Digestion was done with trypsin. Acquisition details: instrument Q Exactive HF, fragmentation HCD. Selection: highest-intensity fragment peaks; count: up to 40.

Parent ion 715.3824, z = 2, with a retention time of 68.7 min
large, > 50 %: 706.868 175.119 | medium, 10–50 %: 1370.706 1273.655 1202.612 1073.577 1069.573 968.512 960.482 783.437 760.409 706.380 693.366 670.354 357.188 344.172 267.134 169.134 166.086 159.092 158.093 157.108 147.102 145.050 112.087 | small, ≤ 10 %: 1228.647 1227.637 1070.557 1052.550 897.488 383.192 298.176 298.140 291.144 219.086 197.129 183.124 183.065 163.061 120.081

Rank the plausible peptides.
RAEIAELNATWR [0.99]

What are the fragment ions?
112.09 is R-NH3 immonium; 157.11 is y1-H2O+; 158.09 is y1-NH3+; 159.09 is W immonium; 175.12 is y1+; 344.17 is y2-NH3+; 357.19 is b3+; 670.35 is b6+; 706.38 is precursor-H2O++; 706.87 is precursor-NH3++; 760.41 is y6+; 783.44 is b7+; 897.49 is b8+; 960.48 is y8+; 968.51 is b9+; 1052.55 is b10-NH3+; 1069.57 is b10+; 1073.58 is y9+; 1202.61 is y10+; 1273.66 is y11+

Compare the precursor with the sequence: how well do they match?
Theoretical m/z = 715.3810, thus error = +2.0 ppm.

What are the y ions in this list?
y1, y6, y8, y9, y10 and y11.

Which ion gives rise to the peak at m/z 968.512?
The peak at m/z 968.512 belongs to b9+, i.e. the first 9 residues (RAEIAELNA), charge 1+.

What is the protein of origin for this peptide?
Cilia- and flagella-associated protein 53 (CFAP53, A8IRJ7), residues 228 to 239.